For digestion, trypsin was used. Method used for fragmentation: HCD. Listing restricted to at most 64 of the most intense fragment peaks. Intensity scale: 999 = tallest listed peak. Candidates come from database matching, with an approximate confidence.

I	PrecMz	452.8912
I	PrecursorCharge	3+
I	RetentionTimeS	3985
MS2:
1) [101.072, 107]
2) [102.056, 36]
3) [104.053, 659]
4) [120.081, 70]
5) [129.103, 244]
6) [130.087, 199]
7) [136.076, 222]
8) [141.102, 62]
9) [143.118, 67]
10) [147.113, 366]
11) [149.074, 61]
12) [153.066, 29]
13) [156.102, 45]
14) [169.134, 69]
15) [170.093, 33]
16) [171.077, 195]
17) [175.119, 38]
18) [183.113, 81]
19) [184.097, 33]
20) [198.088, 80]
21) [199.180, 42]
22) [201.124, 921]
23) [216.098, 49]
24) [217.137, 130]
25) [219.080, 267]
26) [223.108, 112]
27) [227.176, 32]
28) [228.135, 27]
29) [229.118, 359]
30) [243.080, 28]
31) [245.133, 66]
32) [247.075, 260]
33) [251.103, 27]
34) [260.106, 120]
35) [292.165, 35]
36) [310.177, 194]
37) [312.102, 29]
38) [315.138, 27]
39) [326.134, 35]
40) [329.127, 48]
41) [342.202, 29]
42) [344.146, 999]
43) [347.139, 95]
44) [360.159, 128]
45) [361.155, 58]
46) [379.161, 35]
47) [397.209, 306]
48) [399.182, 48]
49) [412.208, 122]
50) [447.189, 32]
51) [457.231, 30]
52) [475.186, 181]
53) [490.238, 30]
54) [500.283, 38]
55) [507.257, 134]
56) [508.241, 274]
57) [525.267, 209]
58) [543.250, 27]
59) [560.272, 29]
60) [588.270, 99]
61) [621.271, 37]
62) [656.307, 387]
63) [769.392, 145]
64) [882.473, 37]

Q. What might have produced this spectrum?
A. DLDMLLMQSYK (99%)

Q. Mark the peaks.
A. [(344.146, "b3"), (201.124, "a2"), (104.053, "immonium M"), (656.307, "y5"), (147.113, "y1"), (229.118, "b2"), (397.209, "y3"), (508.241, "y4-NH3"), (219.080, "internal DM-CO"), (247.075, "internal DM"), (129.103, "y1-H2O"), (136.076, "immonium Y"), (525.267, "y4"), (130.087, "y1-NH3"), (310.177, "y2"), (475.186, "b4"), (769.392, "y6"), (507.257, "y8++"), (217.137, "internal ML-CO"), (360.159, "internal LDM"), (260.106, "internal MQ"), (223.108, "internal SY-CO"), (101.072, "immonium Q"), (588.270, "b5"), (347.139, "internal MQS"), (198.088, "internal QS-H2O"), (245.133, "internal ML"), (216.098, "internal QS"), (329.127, "internal MQS-H2O"), (199.180, "internal LL-CO"), (882.473, "y7"), (326.134, "b3-H2O"), (379.161, "internal QSY"), (292.165, "y2-H2O"), (447.189, "a4"), (227.176, "internal LL"), (560.272, "a5"), (251.103, "internal SY")]

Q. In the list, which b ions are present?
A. b2, b3, b4 and b5.

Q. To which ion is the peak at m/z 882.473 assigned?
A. m/z 882.473 = y7; the last 7 residues (LLMQSYK), charge 1+.